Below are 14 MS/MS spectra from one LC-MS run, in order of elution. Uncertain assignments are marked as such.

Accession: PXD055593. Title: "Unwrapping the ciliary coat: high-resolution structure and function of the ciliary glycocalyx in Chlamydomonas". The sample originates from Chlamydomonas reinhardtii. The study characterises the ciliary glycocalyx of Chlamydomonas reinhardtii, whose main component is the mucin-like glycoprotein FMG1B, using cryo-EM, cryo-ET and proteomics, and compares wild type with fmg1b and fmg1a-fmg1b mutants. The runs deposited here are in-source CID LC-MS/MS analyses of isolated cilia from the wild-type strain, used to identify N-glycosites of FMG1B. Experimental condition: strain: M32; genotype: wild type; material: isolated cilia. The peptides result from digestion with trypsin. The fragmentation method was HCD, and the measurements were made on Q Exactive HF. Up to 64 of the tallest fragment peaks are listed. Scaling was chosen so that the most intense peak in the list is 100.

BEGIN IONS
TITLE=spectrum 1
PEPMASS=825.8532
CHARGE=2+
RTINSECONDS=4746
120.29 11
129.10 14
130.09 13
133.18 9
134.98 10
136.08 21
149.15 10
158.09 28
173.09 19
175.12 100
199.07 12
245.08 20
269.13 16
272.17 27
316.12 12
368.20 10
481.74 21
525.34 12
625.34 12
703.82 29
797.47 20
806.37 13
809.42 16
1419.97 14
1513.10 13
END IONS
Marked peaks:
* 175.12 = y_1
* 703.82 = y_11++
* 158.09 = y_1-NH3
* 481.74 = y_7++
* 245.08 = b_2
* 806.37 = y_6
* 316.12 = b_3
Top hit: EDAEEDRIEEMER
Probability: 90%
Chemical formula: C64H103N19O30S
Share of listed intensity explained: 46%
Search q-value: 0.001

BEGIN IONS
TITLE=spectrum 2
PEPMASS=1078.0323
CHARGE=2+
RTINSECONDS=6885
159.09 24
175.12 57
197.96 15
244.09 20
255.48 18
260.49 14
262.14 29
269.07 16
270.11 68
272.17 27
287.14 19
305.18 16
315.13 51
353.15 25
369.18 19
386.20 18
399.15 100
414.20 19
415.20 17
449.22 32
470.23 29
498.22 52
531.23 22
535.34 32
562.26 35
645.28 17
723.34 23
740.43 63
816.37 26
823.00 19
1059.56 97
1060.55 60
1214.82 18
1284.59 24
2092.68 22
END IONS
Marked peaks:
* 399.15 = b_4
* 270.11 = b_3
* 498.22 = b_5
* 562.26 = y_5
* 470.23 = a_5
* 1284.59 = y_12
* 305.18 = y_3
Top hit: PGDEVIFLPTHTTANPC(cam)TGK
Probability: 90%
Chemical formula: C94H147N25O31S
Share of listed intensity explained: 28%
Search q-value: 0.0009

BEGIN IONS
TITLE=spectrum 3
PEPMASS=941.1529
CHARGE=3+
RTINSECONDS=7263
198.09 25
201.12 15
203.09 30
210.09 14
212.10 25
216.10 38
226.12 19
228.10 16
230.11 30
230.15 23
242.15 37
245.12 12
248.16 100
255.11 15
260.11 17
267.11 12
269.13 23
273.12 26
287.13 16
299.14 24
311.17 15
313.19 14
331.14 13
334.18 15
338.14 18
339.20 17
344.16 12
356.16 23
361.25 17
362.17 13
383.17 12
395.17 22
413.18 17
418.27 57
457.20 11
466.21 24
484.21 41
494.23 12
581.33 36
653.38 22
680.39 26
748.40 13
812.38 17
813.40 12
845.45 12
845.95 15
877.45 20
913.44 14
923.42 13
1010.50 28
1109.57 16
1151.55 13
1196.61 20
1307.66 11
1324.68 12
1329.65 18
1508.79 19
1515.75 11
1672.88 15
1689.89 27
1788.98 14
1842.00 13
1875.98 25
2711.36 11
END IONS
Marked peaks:
* 248.16 = y_2
* 418.27 = y_4
* 484.21 = b_7-H2O
* 216.10 = internal QS
* 242.15 = internal LQ
* 581.33 = y_5
* 203.09 = internal AM
* 230.11 = b_3
* 1689.89 = y_17
* 680.39 = y_6
* 273.12 = internal GAGS
* 1875.98 = y_19
* 212.10 = b_3-H2O
* 198.09 = internal QS-H2O
* 269.13 = b_4-H2O
* 356.16 = b_5-H2O
* 230.15 = y_2-H2O
* 413.18 = b_6-H2O
* 361.25 = y_3
* 260.11 = internal GAM
* 287.13 = b_4
* 1672.88 = y_17-NH3
* 845.95 = y_17++ M+1
* 334.18 = internal YGL
* 201.12 = y_4-NH3++
* 313.19 = internal ALQ
* 1788.98 = y_18
* 331.14 = internal GAMA
* 845.45 = y_17++
Top hit: TGAGSGAMALQSVGTGGARPNAVEVYGLTK as its M+1 isotope
Probability: 85%
Chemical formula: C119H198N36O41S
Share of listed intensity explained: 58%
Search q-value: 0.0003

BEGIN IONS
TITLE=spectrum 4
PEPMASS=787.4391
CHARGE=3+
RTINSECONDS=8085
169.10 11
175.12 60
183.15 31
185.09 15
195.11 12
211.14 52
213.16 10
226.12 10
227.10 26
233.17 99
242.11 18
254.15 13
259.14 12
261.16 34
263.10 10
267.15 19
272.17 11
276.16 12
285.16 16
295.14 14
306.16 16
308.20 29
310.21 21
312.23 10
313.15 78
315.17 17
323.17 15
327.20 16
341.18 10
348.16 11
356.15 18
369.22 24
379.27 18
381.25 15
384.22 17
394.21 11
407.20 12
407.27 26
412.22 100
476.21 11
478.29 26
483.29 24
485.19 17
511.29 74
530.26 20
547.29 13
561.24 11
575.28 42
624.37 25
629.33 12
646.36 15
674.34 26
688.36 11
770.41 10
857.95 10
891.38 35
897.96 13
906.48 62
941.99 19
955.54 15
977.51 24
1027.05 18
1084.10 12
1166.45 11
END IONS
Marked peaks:
* 906.48 = y_18++
* 175.12 = y_1
* 308.20 = b_3
* 407.27 = b_4
* 977.51 = y_20++
* 369.22 = y_3
* 310.21 = internal PLV
* 941.99 = y_19++
* 379.27 = a_4
* 1027.05 = y_21++
* 381.25 = internal PLVA
* 254.15 = internal PGV
* 897.96 = y_18-NH3++
* 195.11 = b_2
* 272.17 = y_2
* 857.95 = y_17++
* 226.12 = internal APG
Top hit: PPLVAAPGVSVGSGTDLVSMRPPR
Probability: 90%
Chemical formula: C103H174N30O31S
Share of listed intensity explained: 26%
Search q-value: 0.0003

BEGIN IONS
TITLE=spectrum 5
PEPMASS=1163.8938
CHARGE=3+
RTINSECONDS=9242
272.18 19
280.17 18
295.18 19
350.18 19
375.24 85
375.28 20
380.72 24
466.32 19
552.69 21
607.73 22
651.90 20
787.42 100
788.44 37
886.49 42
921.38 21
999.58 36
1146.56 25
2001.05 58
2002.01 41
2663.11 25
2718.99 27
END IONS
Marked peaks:
* 787.42 = y_7
* 375.24 = y_3
* 2001.05 = y_18
* 886.49 = y_8
* 999.58 = y_9
* 607.73 = b_12-H2O++
Top hit: HWM(ox)DSGSGESAAAAIPESANFNEIIVPTVDTVR as its M+2 isotope
Probability: 25%
Competing matches: HWM(ox)DSGSGESAAAAIPESANFN(deam)EIIVPTVDTVR as its M+1 isotope (15%); HWM(ox)DSGSGESAAAAIPESAN(deam)FNEIIVPTVDTVR as its M+1 isotope (15%)

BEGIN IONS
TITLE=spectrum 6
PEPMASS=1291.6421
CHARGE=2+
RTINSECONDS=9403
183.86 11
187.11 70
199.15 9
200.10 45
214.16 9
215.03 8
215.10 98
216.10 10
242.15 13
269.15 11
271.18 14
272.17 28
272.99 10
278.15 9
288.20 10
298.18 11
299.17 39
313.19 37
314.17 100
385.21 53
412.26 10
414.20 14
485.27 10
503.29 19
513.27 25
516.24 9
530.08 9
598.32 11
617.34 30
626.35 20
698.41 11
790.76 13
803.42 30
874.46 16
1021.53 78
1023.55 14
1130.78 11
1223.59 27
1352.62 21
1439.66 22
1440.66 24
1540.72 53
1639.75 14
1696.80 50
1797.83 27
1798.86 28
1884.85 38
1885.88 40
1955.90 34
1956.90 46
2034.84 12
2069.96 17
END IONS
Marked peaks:
* 314.17 = b_3
* 215.10 = b_2
* 1021.53 = y_8
* 187.11 = a_2
* 1540.72 = y_13
* 385.21 = b_4
* 1696.80 = y_15
* 1956.90 = y_18 M+1
* 200.10 = internal AQ
* 299.17 = internal VAQ
* 1884.85 = y_17
* 313.19 = internal AQL
* 1955.90 = y_18
* 617.34 = y_5
* 803.42 = y_6
* 1223.59 = y_10
* 1797.83 = y_16
* 513.27 = b_5
* 1440.66 = y_12 M+1
* 1439.66 = y_12
* 1352.62 = y_11
* 626.35 = b_6
* 503.29 = y_4
* 874.46 = y_7
* 1639.75 = y_14
* 271.18 = y_2-NH3
* 1023.55 = b_11-H2O
* 242.15 = internal QL
* 412.26 = internal VAQL
* 288.20 = y_2
* 199.15 = internal VV
* 214.16 = internal QL-CO
Top hit: DVVAQLASTGVTSESDFAWNSQLR as its M+1 isotope
Probability: 99%
Chemical formula: C111H173N31O40
Share of listed intensity explained: 79%
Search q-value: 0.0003

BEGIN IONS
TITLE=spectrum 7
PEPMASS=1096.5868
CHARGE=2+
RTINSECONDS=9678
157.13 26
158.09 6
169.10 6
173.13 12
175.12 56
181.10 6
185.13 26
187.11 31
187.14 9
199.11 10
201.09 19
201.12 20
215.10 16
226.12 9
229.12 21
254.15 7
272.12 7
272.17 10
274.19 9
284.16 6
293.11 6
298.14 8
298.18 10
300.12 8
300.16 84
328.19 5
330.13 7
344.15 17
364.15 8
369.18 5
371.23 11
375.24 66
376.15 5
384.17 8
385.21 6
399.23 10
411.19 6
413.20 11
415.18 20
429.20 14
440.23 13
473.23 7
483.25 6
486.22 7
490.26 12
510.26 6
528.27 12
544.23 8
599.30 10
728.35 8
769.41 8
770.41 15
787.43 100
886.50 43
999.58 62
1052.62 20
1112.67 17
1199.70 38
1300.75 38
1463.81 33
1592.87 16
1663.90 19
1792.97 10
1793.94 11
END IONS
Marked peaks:
* 787.43 = y_7
* 300.16 = b_3
* 375.24 = y_3
* 999.58 = y_9
* 175.12 = y_1
* 886.50 = y_8
* 1300.75 = y_12
* 1199.70 = y_11
* 1463.81 = y_13
* 187.11 = internal DV-CO
* 157.13 = a_2
* 185.13 = b_2
* 229.12 = internal LD
* 201.12 = internal SI
* 415.18 = internal DVEA
* 201.09 = internal EA
* 1663.90 = y_15
* 1112.67 = y_10
* 344.15 = internal DVE
* 1592.87 = y_14
* 215.10 = internal DV
* 770.41 = y_7-NH3
* 429.20 = internal VEAE
* 490.26 = y_4
* 173.13 = internal SI-CO
* 528.27 = b_5
* 371.23 = a_4
* 413.20 = internal PTVD
* 199.11 = internal PT
* 399.23 = b_4
* 298.18 = internal VPT
* 599.30 = b_6
* 274.19 = y_2
* 769.41 = y_7-H2O
* 728.35 = b_7
* 364.15 = internal AEY
* 473.23 = y_4-NH3
* 330.13 = internal EAE
* 293.11 = internal EY
* 181.10 = internal PT-H2O
* 158.09 = y_1-NH3
* 510.26 = b_5-H2O
Top hit: ALDVEAEYTSIIVPTVDTVR as its M+1 isotope
Probability: 99%
Chemical formula: C97H159N23O34
Share of listed intensity explained: 84%
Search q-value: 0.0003

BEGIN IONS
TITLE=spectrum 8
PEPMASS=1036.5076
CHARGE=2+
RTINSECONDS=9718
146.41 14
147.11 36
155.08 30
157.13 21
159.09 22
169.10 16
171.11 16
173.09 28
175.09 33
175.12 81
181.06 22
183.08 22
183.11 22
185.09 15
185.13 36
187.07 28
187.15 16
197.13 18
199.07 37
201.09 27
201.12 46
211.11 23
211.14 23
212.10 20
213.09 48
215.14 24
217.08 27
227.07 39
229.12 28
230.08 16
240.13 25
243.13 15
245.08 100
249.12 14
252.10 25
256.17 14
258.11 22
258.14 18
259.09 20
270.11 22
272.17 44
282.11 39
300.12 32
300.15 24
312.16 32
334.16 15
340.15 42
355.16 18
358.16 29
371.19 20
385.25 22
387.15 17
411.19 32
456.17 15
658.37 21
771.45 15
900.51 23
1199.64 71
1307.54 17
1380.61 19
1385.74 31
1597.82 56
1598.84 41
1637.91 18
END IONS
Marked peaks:
* 175.12 = y_1
* 1199.64 = y_10
* 1597.82 = y_14
* 282.11 = internal PDS-H2O
* 300.12 = internal PDS
* 1385.74 = y_12
* 173.09 = a_2
* 201.09 = b_2
* 300.15 = internal GLE
* 385.25 = y_3
* 183.08 = b_2-H2O
* 658.37 = y_5
* 771.45 = y_6
Top hit: EADGTPDSVGLEELIC(cam)PLR as its M+1 isotope
Probability: 98%
Chemical formula: C87H143N23O33S
Share of listed intensity explained: 26%
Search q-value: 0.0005

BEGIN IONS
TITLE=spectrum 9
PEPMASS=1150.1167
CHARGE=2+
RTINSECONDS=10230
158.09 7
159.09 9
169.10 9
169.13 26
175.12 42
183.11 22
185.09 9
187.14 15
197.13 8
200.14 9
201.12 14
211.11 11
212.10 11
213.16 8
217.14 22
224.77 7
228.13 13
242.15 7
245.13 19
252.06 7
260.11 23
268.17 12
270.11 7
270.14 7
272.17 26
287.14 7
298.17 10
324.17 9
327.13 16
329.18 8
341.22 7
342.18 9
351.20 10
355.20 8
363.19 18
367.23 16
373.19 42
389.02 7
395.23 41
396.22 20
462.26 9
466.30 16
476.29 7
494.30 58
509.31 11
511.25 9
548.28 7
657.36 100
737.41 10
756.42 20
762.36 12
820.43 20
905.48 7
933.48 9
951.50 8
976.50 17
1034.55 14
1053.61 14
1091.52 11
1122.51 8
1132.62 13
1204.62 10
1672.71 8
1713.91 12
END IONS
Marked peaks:
* 373.19 = b_3
* 217.14 = a_2
* 245.13 = b_2
* 363.19 = y_3
* 976.50 = y_9
* 762.36 = y_7
* 1091.52 = y_10
* 1204.62 = y_11
* 462.26 = y_4
* 905.48 = y_17-NH3++
Top hit: LMQVNPGLQLLDLTGNEVTDK as its M+1 isotope
Probability: 70%
Competing matches: LMQVNPGLQ(deam)LLDLTGNEVTDK (15%); LMQVN(deam)PGLQLLDLTGNEVTDK (5%)

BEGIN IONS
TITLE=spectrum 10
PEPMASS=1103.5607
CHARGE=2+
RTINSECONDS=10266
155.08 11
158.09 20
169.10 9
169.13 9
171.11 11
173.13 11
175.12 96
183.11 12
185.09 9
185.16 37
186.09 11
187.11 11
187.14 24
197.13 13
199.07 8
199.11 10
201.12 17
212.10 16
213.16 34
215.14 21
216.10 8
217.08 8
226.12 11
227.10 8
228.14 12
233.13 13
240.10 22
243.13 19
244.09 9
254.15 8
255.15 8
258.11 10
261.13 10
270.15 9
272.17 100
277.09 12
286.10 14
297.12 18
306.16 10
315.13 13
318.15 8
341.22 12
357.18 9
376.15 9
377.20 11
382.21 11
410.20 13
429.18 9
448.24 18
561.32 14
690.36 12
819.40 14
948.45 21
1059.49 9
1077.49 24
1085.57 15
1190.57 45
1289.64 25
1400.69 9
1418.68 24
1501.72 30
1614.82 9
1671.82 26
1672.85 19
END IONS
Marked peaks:
* 175.12 = y_1
* 1190.57 = y_10
* 185.16 = a_2
* 213.16 = b_2
* 1501.72 = y_13-CH4SO
* 1289.64 = y_11
* 1418.68 = y_12
* 1077.49 = y_9
* 948.45 = y_8
* 158.09 = y_1-NH3
* 448.24 = y_4
* 297.12 = internal EQG-H2O
* 561.32 = y_5
* 819.40 = y_7
* 315.13 = internal EQG
* 690.36 = y_6
* 377.20 = y_3
* 306.16 = y_2
* 1059.49 = y_9-H2O
* 376.15 = internal M(ox)EV
* 318.15 = internal GLM(ox)
Top hit: VLEQGLM(ox)EVLEEEELAAMR as its M+1 isotope
Probability: 85%
Chemical formula: C93H157N23O34S2
Share of listed intensity explained: 44%
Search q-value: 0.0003

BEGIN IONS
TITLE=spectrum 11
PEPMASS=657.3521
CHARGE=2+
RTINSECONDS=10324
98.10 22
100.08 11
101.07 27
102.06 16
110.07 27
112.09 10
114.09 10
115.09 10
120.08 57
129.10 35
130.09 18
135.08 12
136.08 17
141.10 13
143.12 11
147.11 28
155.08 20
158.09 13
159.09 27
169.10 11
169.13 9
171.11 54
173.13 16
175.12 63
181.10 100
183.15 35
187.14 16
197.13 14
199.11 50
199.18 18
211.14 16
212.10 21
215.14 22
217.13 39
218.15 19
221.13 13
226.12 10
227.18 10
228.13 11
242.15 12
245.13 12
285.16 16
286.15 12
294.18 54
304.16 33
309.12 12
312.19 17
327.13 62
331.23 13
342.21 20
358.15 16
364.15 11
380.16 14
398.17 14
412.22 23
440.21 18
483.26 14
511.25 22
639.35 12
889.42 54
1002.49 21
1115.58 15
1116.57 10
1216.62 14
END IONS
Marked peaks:
* 181.10 = b_2-H2O
* 175.12 = y_1
* 889.42 = y_7
* 294.18 = b_3-H2O
* 171.11 = a_2
* 199.11 = b_2
* 304.16 = y_2
* 159.09 = immonium W
* 1002.49 = y_8
* 312.19 = b_3
* 285.16 = internal IGN
* 102.06 = immonium E
* 358.15 = internal GNW
* 1115.58 = y_9
* 1216.62 = y_10
* 158.09 = y_1-NH3
* 286.15 = y_2-H2O
* 112.09 = immonium R-NH3
Top hit: PTLIGNWVEER
Probability: 99%
Chemical formula: C59H92N16O18
Share of listed intensity explained: 40%
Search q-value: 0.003

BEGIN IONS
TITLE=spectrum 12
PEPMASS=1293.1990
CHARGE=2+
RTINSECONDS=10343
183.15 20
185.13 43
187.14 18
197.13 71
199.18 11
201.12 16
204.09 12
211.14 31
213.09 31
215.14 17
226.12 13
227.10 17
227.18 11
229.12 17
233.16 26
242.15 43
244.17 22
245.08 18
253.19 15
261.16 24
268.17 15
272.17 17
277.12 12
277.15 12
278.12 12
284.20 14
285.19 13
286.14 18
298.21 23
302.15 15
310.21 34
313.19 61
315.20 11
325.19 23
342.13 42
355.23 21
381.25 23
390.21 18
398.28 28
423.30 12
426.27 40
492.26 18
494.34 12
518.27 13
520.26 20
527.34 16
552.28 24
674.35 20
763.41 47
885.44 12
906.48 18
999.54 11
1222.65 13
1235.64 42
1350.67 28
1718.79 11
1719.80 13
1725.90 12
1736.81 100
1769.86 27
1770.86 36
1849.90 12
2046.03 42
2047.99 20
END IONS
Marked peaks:
* 1736.81 = y_16
* 242.15 = internal LGA
* 185.13 = b_2
* 1235.64 = y_11
* 2046.03 = y_19
* 310.21 = internal PVI
* 1350.67 = y_12
* 325.19 = internal GAPV
* 381.25 = internal APVI
* 298.21 = b_3
* 355.23 = internal ALLG
* 906.48 = y_8
* 390.21 = y_4
* 268.17 = internal APV
* 284.20 = internal LLG
* 226.12 = internal GAP
* 1719.80 = y_16-NH3
* 518.27 = y_5
* 1849.90 = y_17
* 1718.79 = y_16-H2O
Top hit: IALLGAPVIPSSDDSLEQFLQSAGR as its M+1 isotope
Probability: 90%
Chemical formula: C114H186N30O38
Share of listed intensity explained: 36%
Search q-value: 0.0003

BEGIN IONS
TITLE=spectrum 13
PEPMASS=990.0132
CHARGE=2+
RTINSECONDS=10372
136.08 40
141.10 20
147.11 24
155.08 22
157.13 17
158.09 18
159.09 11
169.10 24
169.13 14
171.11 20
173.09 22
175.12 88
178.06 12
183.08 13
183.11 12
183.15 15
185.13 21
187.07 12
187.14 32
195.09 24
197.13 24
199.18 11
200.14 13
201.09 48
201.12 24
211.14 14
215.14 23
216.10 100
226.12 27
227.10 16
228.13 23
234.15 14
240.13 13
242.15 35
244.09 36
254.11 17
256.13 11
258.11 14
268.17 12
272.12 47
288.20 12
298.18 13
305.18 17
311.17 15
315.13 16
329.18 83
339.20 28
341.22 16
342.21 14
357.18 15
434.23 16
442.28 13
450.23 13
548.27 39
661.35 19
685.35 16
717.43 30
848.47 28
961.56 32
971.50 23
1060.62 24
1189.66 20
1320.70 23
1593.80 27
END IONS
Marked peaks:
* 175.12 = y_1
* 329.18 = internal ALGS
* 201.09 = b_2
* 272.12 = b_3
* 242.15 = internal ALG
* 717.43 = y_7
* 848.47 = y_8
* 1593.80 = y_15
* 1060.62 = y_10
* 1320.70 = y_12
* 173.09 = a_2
* 1189.66 = y_11
* 158.09 = y_1-NH3
* 254.11 = b_3-H2O
* 183.08 = b_2-H2O
* 442.28 = y_4-H2O
* 288.20 = y_2
Top hit: EAALGSEMEVLMGSITALR as its M+1 isotope
Probability: 99%
Chemical formula: C83H144N22O29S2
Share of listed intensity explained: 36%
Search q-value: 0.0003

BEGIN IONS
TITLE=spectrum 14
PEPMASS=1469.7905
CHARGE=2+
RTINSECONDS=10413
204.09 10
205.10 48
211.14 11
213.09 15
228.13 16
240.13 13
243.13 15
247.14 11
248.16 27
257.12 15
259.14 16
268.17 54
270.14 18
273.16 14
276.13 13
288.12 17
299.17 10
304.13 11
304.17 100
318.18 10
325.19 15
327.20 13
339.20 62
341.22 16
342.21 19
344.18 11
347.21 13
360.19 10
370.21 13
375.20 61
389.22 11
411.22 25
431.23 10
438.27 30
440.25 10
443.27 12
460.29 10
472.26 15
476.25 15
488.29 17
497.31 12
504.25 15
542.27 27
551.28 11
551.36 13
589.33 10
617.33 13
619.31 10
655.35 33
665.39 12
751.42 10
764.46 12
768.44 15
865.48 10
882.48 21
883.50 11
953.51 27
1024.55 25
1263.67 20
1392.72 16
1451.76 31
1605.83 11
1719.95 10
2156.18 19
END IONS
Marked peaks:
* 304.17 = b_3
* 339.20 = internal PAVA
* 375.20 = b_4
* 268.17 = internal PAV
* 205.10 = b_2
* 655.35 = y_5
* 438.27 = internal PAVAV
* 248.16 = y_2
* 542.27 = y_4
* 953.51 = y_8
* 411.22 = y_3
* 1024.55 = y_9
* 882.48 = y_7
* 1263.67 = y_12-CH4SO
* 2156.18 = y_21-CH4SO
* 270.14 = internal TPA
* 488.29 = b_5
* 341.22 = internal NLL
* 1392.72 = y_13-CH4SO
* 257.12 = internal AAN
* 768.44 = y_6
* 472.26 = internal NLLM
* 617.33 = b_6
* 551.36 = internal PAVAVL
* 347.21 = a_4
* 327.20 = internal VLN
* 370.21 = internal AANL
* 304.13 = internal GM(ox)V
* 1605.83 = y_15-CH4SO
* 344.18 = internal LET
* 299.17 = internal ANL
* 751.42 = y_6-NH3
* 460.29 = a_5
* 318.18 = internal FVA
Top hit: GFVALETPAVAVLNVEGM(ox)VAANLLMYTK as its M+1 isotope
Probability: 80%
Competing matches: GFVALETPAVAVLN(deam)VEGM(ox)VAANLLMYTK (5%)